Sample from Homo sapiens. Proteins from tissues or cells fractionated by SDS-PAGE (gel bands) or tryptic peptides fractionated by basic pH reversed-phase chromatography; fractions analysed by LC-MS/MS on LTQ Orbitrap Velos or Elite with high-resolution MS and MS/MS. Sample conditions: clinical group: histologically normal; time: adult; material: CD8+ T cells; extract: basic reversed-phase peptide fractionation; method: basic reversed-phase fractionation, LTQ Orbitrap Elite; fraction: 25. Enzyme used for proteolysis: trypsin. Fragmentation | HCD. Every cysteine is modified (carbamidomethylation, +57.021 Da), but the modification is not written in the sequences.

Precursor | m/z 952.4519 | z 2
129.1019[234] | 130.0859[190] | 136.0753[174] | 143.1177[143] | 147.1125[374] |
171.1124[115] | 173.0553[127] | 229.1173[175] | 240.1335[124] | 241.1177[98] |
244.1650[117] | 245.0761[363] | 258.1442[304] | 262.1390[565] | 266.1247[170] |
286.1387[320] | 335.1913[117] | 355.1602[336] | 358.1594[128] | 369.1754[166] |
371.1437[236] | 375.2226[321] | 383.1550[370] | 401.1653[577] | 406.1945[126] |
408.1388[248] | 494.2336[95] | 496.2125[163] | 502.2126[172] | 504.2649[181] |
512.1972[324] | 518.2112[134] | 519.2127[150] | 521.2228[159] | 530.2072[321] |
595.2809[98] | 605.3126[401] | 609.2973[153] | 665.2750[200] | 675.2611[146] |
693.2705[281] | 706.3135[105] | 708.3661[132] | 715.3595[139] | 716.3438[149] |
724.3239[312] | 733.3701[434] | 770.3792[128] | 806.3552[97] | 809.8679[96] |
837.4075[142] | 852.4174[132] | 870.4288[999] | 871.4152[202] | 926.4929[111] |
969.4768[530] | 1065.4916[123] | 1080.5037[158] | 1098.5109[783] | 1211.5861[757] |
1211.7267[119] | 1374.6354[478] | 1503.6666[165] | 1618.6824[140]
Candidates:
#1 N(deam)GLDEYLEVHQTELDK	0.99
Elemental formula: C82H126N20O32
Intensity explained: 60%
Cleavages seen: 13 of 15
Precursor neutral mass: 1902.889 Da
Peaks accounted for:
870.4288  y7+
401.1653  b4+
262.1390  y2+
733.3701  y6+
605.3126  y5+
147.1125  y1+
383.1550  b4-H2O+
245.0761  internal DE
512.1972  b5-H2O+
375.2226  y3+
530.2072  b5+
286.1387  b3+
258.1442  a3+
693.2705  b6+
408.1388  internal DEY
129.1019  y1-H2O+
665.2750  a6+
130.0859  y1-NH3+
504.2649  y4+
229.1173  internal LD
136.0753  imm(Y)
502.2126  a5+
266.1247  internal HQ
496.2125  internal HQTE
521.2228  internal LDEY
716.3438  y6-NH3+
675.2611  b6-H2O+
143.1177  internal GL-CO
715.3595  y6-H2O+
852.4174  y7-H2O+
358.1594  internal LDE
173.0553  b2+
406.1945  internal EYL
171.1124  internal GL
806.3552  b7+
494.2336  internal EVHQ